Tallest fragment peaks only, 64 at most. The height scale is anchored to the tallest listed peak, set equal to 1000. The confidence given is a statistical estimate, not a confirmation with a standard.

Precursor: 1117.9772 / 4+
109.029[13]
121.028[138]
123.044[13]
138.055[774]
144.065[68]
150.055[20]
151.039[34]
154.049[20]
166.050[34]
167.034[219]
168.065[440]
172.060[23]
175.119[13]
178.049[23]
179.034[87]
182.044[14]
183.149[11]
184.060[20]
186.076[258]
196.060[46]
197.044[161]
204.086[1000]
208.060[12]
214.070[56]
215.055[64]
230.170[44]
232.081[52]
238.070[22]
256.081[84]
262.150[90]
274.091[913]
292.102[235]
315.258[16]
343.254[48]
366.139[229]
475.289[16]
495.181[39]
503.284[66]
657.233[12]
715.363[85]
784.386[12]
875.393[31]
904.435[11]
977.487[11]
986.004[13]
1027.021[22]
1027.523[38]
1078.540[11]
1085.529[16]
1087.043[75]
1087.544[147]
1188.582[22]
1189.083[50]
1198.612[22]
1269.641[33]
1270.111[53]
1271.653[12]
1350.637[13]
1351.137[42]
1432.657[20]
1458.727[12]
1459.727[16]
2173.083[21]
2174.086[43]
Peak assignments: 138.055 HexNAc fragment, 144.065 HexNAc fragment, 168.065 HexNAc-2H2O, 175.119 y1, 186.076 HexNAc-H2O, 204.086 HexNAc, 230.170 intact tag, 262.150 y2, 315.258 a1, 343.254 b1, 366.139 HexHexNAc, 475.289 a2, 503.284 b2, 715.363 b4, 875.393 b5, 1085.529 b7, 1087.043 Y1 2+, 1087.544 Y1 2+ isotope, 1188.582 Y2 2+, 1189.083 Y2 2+ isotope, 1198.612 b8, 1269.641 b9, 1350.637 Y4 2+, 2173.083 Y1, 2174.086 Y1 isotope
Possible identities:
* [TMT6plex]-LC[Carbamidomethyl]PDC[Carbamidomethyl]PLLAPLNDSR with an N-glycan of about 2499 Da, composition not settled (confidence 0.90)
Measured neutral mass: 4467.880 Da

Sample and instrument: Sample species: Mus musculus. The proteins underwent trypsin digestion. For these measurements the instrument was Q Exactive and fragmentation was done by HCD.